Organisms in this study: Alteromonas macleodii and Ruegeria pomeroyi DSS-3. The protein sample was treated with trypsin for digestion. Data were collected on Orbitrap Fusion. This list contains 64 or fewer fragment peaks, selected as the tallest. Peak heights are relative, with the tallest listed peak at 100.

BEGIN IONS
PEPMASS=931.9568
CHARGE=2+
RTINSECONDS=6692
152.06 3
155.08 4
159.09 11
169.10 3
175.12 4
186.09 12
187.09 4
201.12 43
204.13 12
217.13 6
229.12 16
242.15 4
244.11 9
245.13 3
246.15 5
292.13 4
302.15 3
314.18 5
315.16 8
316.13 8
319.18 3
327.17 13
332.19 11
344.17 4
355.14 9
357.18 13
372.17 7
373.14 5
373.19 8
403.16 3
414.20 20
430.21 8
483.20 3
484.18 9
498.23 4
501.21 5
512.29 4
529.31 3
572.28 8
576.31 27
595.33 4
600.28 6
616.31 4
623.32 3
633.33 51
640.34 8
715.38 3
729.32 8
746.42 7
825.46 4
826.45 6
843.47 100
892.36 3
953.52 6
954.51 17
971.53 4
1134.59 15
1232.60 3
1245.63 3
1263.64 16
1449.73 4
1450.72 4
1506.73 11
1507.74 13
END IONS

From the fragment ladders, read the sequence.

From precursor m/z 931.9568 and charge 2+, the neutral mass comes to 1861.899 Da.

From a start of water plus a proton (19.018), the y ions read from the C-terminal end:
y2 204.13: +185.11 = tentatively G + K, order unknown
y3 332.19: +128.06 = Q
y5 576.31: +244.12 = tentatively F + P, or L/I + M, order unknown
y6 633.33: +57.02 = G
y7 746.42: +113.09 = L/I
y8 843.47: +97.05 = P
y9 971.53: +128.06 = Q
y10 1134.59: +163.06 = Y
y11 1263.64: +129.05 = E
y13 1506.73: +243.09 = tentatively D + Q, or E + N, or G + W, order unknown
End of the y ladder to MH+: 356.18 = a gap of unknown composition

b ions: N-terminus first, starting mass one proton (1.007):
b2 229.12: +228.11 = tentatively D + L/I, or E + V, or M + P, order unknown
b3 357.18: +128.06 = Q
b4 414.20: +57.02 = G
b5 600.28: +186.08 = W
b6 729.32: +129.04 = E

Together the steps give <gap 228.11>QGWEYQPLG<gap 244.12>Q<gap 185.11>, with each open stretch written as its mass. Read L as L or I.

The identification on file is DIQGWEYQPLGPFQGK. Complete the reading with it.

228.11 Da is DI, whose residues add up to 228.111.
244.12 Da is PF, whose residues add up to 244.121.
185.11 Da is GK, whose residues add up to 185.116.
Calculated mass 1861.900 Da; observed 1861.899 Da.

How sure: very strong
Labelled peaks: 204.13 is y2, 332.19 is y3, 576.31 is y5, 633.33 is y6, 746.42 is y7, 843.47 is y8, 971.53 is y9, 1134.59 is y10, 1263.64 is y11, 1506.73 is y13, 229.12 is b2, 357.18 is b3, 414.20 is b4, 600.28 is b5, 729.32 is b6, 314.18 is y3-H2O, 315.16 is y3-NH3, 616.31 is y6-NH3, 826.45 is y8-NH3, 954.51 is y9-NH3, 1245.63 is y11-H2O, 201.12 is a2, 572.28 is a5, 155.08 is internal GP, 186.09 is internal QG, 217.13 is internal PF-CO, 242.15 is internal IQ, 244.11 is internal GW, 245.13 is internal PF, 292.13 is internal YQ, 302.15 is internal GPF, 316.13 is internal WE, 372.17 is internal QGW, 430.21 is internal GPFQ, 501.21 is internal QGWE, 512.29 is internal PLGPF, 640.34 is internal PLGPFQ, 159.09 is immonium W, 1507.74 is y13 iso1